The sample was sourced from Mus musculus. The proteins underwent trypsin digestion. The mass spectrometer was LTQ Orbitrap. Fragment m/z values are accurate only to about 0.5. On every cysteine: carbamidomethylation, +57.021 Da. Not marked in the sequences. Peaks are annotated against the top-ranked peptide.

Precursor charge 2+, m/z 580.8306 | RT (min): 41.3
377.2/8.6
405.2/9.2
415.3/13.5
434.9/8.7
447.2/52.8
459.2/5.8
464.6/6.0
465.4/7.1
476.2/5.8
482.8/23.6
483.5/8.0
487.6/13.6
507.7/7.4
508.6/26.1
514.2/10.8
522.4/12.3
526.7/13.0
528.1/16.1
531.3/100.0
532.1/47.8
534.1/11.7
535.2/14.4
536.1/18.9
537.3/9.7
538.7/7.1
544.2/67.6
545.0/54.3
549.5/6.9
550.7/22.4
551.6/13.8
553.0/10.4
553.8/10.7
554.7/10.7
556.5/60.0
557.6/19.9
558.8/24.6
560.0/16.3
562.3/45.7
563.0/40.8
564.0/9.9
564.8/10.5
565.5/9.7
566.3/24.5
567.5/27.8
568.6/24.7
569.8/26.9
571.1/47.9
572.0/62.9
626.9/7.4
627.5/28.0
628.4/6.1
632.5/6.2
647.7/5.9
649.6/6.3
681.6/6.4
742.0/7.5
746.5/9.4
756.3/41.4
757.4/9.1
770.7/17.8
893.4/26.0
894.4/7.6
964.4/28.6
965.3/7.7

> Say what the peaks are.
y(4): 528.1
y(6): 756.3
y(8): 964.4
y(8)^2+: 482.8
y(9)^2+: 531.3
b(4): 405.2
b(5): 534.1
a(4): 377.2
y(7)^2+ or b(8)^2+: 447.2
y(7) or b(8): 893.4
precursor-H2O^2+: 572.0
y(6) isotope: 757.4
y(8) isotope: 965.3

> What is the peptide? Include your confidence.
1) VPAHEVLFSR(+6): 99%

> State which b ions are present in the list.
b4 and b5.